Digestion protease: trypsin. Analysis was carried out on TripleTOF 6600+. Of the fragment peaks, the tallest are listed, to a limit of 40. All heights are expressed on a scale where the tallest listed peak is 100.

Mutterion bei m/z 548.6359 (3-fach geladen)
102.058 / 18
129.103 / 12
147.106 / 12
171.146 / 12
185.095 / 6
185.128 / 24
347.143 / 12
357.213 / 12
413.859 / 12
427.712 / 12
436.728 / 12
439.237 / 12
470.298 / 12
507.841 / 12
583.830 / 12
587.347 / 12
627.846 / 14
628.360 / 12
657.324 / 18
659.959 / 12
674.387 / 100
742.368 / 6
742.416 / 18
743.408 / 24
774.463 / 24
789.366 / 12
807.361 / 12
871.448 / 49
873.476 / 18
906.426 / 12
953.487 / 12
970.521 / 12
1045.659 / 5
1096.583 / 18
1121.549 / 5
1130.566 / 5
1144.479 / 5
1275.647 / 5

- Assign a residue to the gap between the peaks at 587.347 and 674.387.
  Gap 87.040: serine (S), residue mass 87.032.

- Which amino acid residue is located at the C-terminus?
  Lysine, i.e. K.

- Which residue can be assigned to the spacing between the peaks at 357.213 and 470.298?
  Gap: 113.085 | Match: leucine or isoleucine (L/I) | Residue mass: 113.084

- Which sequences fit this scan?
  KLDLSANEVSAQLQK, 99%

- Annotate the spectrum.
  587.347 y_5 | 674.387 y_6 | 357.213 b_3 | 470.298 b_4 | 628.360 b_6 | 742.416 b_7 | 871.448 b_8 | 970.521 b_9 | 129.103 y_1-H2O | 427.712 b_8-NH3++ | 953.487 b_9-NH3

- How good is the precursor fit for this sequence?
  Theory gives m/z 548.6369; the error is then -1.9 ppm.

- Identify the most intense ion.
  At m/z 674.387 the ion is y_6, which denotes the last 6 residues (SAQLQK), charge 1+.